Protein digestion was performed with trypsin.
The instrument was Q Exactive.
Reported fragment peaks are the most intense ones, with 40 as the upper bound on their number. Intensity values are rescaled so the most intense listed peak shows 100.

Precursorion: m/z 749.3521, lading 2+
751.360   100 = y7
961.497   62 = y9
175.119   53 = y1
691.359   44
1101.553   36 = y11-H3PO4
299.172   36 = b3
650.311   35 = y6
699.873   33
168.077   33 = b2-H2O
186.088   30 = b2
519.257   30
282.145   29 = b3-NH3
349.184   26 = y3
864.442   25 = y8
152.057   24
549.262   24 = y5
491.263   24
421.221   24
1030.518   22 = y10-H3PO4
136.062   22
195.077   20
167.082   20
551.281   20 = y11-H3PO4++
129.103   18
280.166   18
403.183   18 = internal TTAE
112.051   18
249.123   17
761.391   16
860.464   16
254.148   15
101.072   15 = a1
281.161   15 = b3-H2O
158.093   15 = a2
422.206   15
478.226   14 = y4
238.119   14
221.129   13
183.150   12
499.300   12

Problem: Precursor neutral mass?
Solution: By the relation M = (m/z − 1.00728) × 2, M is 1496.690 Da.

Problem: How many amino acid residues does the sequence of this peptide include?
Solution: Number of residues: 14.

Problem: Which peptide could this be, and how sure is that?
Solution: QGLAS[+79.9663]PITTAESSR
Conf.: high, 99%
Not ruled out: none found